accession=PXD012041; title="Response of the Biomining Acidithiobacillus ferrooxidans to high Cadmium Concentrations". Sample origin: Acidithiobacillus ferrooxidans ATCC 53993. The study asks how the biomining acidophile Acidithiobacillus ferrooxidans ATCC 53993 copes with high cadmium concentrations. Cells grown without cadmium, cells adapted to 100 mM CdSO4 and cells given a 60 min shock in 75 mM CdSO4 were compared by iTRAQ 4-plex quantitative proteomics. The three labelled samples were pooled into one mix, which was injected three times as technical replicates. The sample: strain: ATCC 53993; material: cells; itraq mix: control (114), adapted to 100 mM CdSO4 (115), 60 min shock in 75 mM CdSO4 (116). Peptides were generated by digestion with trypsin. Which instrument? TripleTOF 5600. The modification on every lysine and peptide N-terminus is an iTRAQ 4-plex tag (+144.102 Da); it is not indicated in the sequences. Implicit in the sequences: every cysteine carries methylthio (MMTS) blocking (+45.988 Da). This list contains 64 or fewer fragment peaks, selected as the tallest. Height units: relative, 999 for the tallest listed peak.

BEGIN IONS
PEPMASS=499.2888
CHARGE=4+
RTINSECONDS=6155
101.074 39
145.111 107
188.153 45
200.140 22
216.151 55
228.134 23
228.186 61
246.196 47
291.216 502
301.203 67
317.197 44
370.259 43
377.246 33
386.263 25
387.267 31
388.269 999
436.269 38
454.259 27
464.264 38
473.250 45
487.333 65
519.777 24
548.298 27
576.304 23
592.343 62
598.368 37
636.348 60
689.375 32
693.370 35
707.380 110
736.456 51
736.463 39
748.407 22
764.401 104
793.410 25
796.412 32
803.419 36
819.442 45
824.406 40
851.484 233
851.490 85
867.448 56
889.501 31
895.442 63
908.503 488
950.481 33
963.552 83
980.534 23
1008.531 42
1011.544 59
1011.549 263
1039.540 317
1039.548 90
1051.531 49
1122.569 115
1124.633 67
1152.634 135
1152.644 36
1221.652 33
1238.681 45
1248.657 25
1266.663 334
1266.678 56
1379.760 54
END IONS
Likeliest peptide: ATFKDGMLNLQVPK
Reliability: 0.99
Competing matches: none
Formula: C82[13C]9H152N21[15N]3O23S | Error: -6.8 ppm | Intensity explained: 59% | Cleavages seen: 12 of 13 | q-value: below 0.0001 | Protein: Hsp20/alpha crystallin family protein (DN052_15375, A0A2W1KDV3) | Measured neutral mass: 1993.126 Da | Order not fixed by the main ion series: A1-T2
Ion assignments: 145.111 = whole tag | 188.153 = a1 | 200.140 = int. LN-CO | 228.134 = int. LN | 291.216 = y1 | 317.197 = b2 | 370.259 = y2-H2O | 388.269 = y2 | 436.269 = a3 | 464.264 = b3 | 487.333 = y3 | 598.368 = y4-NH3 | 636.348 = int. TFKD | 736.463 = b4 | 851.484 = b5 | 908.503 = b6 | 1011.549 = a7 | 1039.548 = b7 | 1124.633 = a8 | 1152.634 = b8 | 1238.681 = a9 | 1248.657 = b9-H2O | 1266.678 = b9 | 1379.760 = b10